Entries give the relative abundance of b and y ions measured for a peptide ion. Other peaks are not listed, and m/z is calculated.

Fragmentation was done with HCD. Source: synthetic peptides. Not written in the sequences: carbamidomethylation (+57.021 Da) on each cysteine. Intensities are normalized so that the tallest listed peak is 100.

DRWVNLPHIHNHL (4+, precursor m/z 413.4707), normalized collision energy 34
132.102 100 <y(1)>
229.611 8 <b(3)^2+>
269.161 43 <y(2)>
272.135 79 <b(2)>
279.145 6 <b(4)^2+>
383.204 26 <y(3)>
385.706 43 <y(6)^2+>
434.233 80 <y(7)^2+>
458.215 63 <b(3)>
490.775 7 <y(8)^2+>
520.263 33 <y(4)>
557.283 40 <b(4)>
633.347 32 <y(5)>
671.326 63 <b(5)>
770.406 15 <y(6)>
867.458 16 <y(7)>

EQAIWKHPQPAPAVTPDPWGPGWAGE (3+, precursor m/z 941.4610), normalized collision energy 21
148.060 9 <y(1)>
205.082 15 <y(2)>
258.108 6 <b(2)>
276.119 20 <y(3)>
329.146 8 <b(3)>
442.230 12 <b(4)>
462.198 8 <y(4)>
519.220 2 <y(5)>
559.791 7 <b(9)^2+>
616.273 79 <y(6)>
628.309 5 <b(5)>
643.836 26 <b(11)^2+>
673.294 94 <y(7)>
727.881 10 <b(13)^2+>
756.404 1 <b(6)>
777.415 73 <b(14)^2+>
827.939 62 <b(15)^2+>
859.373 3 <y(8)>
876.465 4 <b(16)^2+>
933.979 72 <b(17)^2+>
956.426 29 <y(9)>
982.505 3 <b(18)^2+>
1075.545 95 <b(19)^2+>
1098.037 1 <y(21)^2+>
1104.055 100 <b(20)^2+>
1118.574 6 <b(9)>
1152.582 2 <b(21)^2+>
1168.506 33 <y(11)>
1181.092 31 <b(22)^2+>
1191.077 2 <y(22)^2+>
1269.553 31 <y(12)>
1274.132 20 <b(23)^2+>
1283.137 2 <y(24)^2+>
1286.664 3 <b(11)>
1309.651 8 <b(24)^2+>
1338.161 5 <b(25)^2+>
1368.622 1 <y(13)>
1536.712 5 <y(15)>
1553.822 1 <b(14)>
1866.950 1 <b(17)>

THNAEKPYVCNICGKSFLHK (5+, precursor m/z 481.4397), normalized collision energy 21
147.113 4 <y(1)>
239.114 8 <b(2)>
316.182 2 <y(5)^2+>
326.173 3 <y(8)^3+>
363.867 8 <y(9)^3+>
400.854 4 <b(10)^3+>
408.740 10 <y(7)^2+>
455.225 7 <y(11)^3+>
471.227 48 <b(8)^2+>
488.755 100 <y(8)^2+>
520.762 48 <b(9)^2+>
545.297 26 <y(9)^2+>
553.237 7 <b(5)>
574.953 3 <y(14)^3+>
600.777 17 <b(10)^2+>
602.319 34 <y(10)^2+>
657.798 35 <b(11)^2+>
682.334 19 <y(11)^2+>
714.340 5 <b(12)^2+>

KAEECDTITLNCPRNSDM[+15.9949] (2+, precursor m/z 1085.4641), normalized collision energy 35
166.053 33 <y(1)>
200.139 66 <b(2)>
329.182 100 <b(3)>
458.225 55 <b(4)>
618.255 49 <b(5)>
733.282 94 <b(6)>
735.309 72 <y(6)>
834.330 37 <b(7)>
895.340 24 <y(7)>
947.414 33 <b(8)>
1009.383 52 <y(8)>

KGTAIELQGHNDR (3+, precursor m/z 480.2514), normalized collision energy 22
175.119 14 <y(1)>
186.124 4 <b(2)>
236.150 2 <b(5)^2+>
271.128 14 <y(4)^2+>
287.171 2 <b(3)>
290.146 2 <y(2)>
299.638 16 <y(5)^2+>
300.671 3 <b(6)^2+>
357.213 6 <b(7)^2+>
358.208 2 <b(4)>
363.668 10 <y(6)^2+>
404.189 13 <y(3)>
420.210 22 <y(7)^2+>
449.753 3 <b(9)^2+>
471.293 8 <b(5)>
484.731 8 <y(8)^2+>
518.283 9 <b(10)^2+>
541.273 15 <y(9)^2+>
575.304 1 <b(11)^2+>
576.791 10 <y(10)^2+>
598.269 40 <y(5)>
600.335 23 <b(6)>
627.315 15 <y(11)^2+>
632.818 17 <b(12)^2+>
655.826 100 <y(12)^2+>
713.419 11 <b(7)>
726.328 11 <y(6)>
839.412 4 <y(7)>
841.478 3 <b(8)>
898.499 2 <b(9)>
968.454 4 <y(8)>

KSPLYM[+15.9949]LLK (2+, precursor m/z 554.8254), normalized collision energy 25
147.113 13 <y(1)>
216.134 47 <b(2)>
260.197 4 <y(2)>
313.187 1 <b(3)>
368.689 2 <b(6)^2+>
373.281 2 <y(3)>
398.736 1 <y(6)^2+>
425.231 2 <b(7)^2+>
426.271 1 <b(4)>
447.262 63 <y(7)^2+>
481.773 3 <b(8)^2+>
490.778 18 <y(8)^2+>
520.316 3 <y(4)>
589.334 1 <b(5)>
683.380 8 <y(5)>
736.370 2 <b(6)>
796.464 4 <y(6)>
849.454 6 <b(7)>
893.516 100 <y(7)>
962.538 15 <b(8)>
980.549 55 <y(8)>

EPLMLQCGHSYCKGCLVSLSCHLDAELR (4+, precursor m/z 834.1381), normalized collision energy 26
175.119 23 <y(1)>
288.203 39 <y(2)>
427.230 12 <y(7)^2+>
488.283 13 <y(4)>
603.310 27 <y(5)>
607.303 8 <y(10)^2+>
619.982 9 <y(16)^3+>
650.819 18 <y(11)^2+>
673.325 20 <y(17)^3+>
700.354 11 <y(12)^2+>
712.370 11 <b(6)>
716.394 26 <y(6)>
756.690 10 <y(19)^3+>
774.356 8 <b(20)^3+>
802.377 40 <y(20)^3+>
821.384 33 <y(21)^3+>
836.911 100 <y(14)^2+>
853.453 18 <y(7)>
865.422 34 <y(15)^2+>
874.728 36 <y(22)^3+>
917.414 48 <y(23)^3+>
929.469 19 <y(16)^2+>
955.108 58 <y(24)^3+>
998.789 22 <y(25)^3+>
1013.483 22 <y(8)>
1016.116 16 <b(26)^3+>
1036.483 17 <y(26)^3+>
1117.515 24 <b(19)^2+>
1134.532 10 <y(19)^2+>
1300.631 12 <y(11)>

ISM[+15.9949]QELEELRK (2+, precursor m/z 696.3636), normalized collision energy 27
147.113 5 <y(1)>
201.123 8 <b(2)>
303.214 12 <y(2)>
348.159 5 <b(3)>
416.298 16 <y(3)>
476.217 7 <b(4)>
522.788 6 <y(8)^2+>
545.341 23 <y(4)>
596.306 65 <y(9)^2+>
605.260 16 <b(5)>
623.311 8 <b(10)^2+>
639.822 100 <y(10)^2+>
674.383 33 <y(5)>
718.344 4 <b(6)>
787.467 41 <y(6)>
847.387 3 <b(7)>
916.510 33 <y(7)>
1044.568 33 <y(8)>
1089.513 1 <b(9)>
1191.604 6 <y(9)>
1245.614 3 <b(10)>
1278.636 6 <y(10)>

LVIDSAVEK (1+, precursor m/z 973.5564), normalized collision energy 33
147.113 22 <y(1)>
213.160 84 <b(2)>
276.155 46 <y(2)>
326.244 16 <b(3)>
375.224 70 <y(3)>
441.271 33 <b(4)>
446.261 49 <y(4)>
528.303 30 <b(5)>
533.293 100 <y(5)>
599.340 85 <b(6)>
648.320 61 <y(6)>
698.408 22 <b(7)>
761.404 55 <y(7)>
827.451 7 <b(8)>
860.472 7 <y(8)>

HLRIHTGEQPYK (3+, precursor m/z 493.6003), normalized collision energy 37
147.113 47 <y(1)>
204.129 5 <b(3)^2+>
251.150 21 <b(2)>
310.176 19 <y(2)>
329.201 20 <b(5)^2+>
379.725 11 <b(6)^2+>
407.229 26 <y(3)>
408.235 30 <b(7)^2+>
472.757 87 <b(8)^2+>
520.335 8 <b(4)>
536.786 100 <b(9)^2+>
614.825 4 <y(10)^2+>
657.394 20 <b(5)>
671.367 12 <y(11)^2+>
721.352 9 <y(6)>
758.442 4 <b(6)>
822.399 14 <y(7)>
944.506 22 <b(8)>
1072.565 12 <b(9)>

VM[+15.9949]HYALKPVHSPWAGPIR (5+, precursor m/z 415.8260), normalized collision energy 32
175.119 50 <y(1)>
192.589 1 <b(3)^2+>
193.132 45 <y(3)^2+>
221.642 11 <y(4)^2+>
247.111 5 <b(2)>
288.203 53 <y(2)>
309.639 2 <b(5)^2+>
373.873 1 <y(10)^3+>
384.170 14 <b(3)>
385.256 100 <y(3)>
398.215 12 <b(10)^3+>
406.224 2 <y(11)^3+>
427.225 6 <b(11)^3+>
430.228 5 <b(7)^2+>
442.277 87 <y(4)>
459.576 4 <b(12)^3+>
478.755 1 <b(8)^2+>
510.772 1 <y(9)^2+>
513.314 37 <y(5)>
521.603 3 <b(13)^3+>
528.289 1 <b(9)^2+>
545.282 1 <b(14)^3+>
596.818 4 <b(10)^2+>
608.833 4 <y(11)^2+>
610.337 1 <y(16)^3+>
618.270 11 <b(5)>
640.334 10 <b(11)^2+>
659.349 3 <y(17)^3+>
688.861 1 <b(12)^2+>
699.394 4 <y(6)>
731.354 10 <b(6)>
781.900 1 <b(13)^2+>
796.446 1 <y(7)>
859.449 2 <b(7)>

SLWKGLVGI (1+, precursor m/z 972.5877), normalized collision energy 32
201.123 27 <b(2)>
387.203 68 <b(3)>
515.298 18 <b(4)>
572.319 98 <b(5)>
586.392 62 <y(6)>
685.403 100 <b(6)>
784.472 48 <b(7)>

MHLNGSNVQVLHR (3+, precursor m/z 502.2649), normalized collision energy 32
175.119 44 <y(1)>
213.135 5 <y(3)^2+>
262.669 5 <y(4)^2+>
269.107 64 <b(2)>
312.178 26 <y(2)>
326.698 4 <y(5)^2+>
376.232 7 <y(6)^2+>
382.191 20 <b(3)>
425.262 63 <y(3)>
427.203 10 <b(8)^2+>
433.254 6 <y(7)^2+>
476.770 3 <y(8)^2+>
505.281 6 <y(9)^2+>
524.330 86 <y(4)>
553.255 8 <b(5)>
562.302 12 <y(10)^2+>
618.844 15 <y(11)^2+>
640.287 16 <b(6)>
652.389 100 <y(5)>
687.373 12 <y(12)^2+>
751.457 10 <y(6)>
754.330 73 <b(7)>
853.398 22 <b(8)>
865.500 6 <y(7)>
981.457 13 <b(9)>
1009.554 8 <y(9)>
1123.597 3 <y(10)>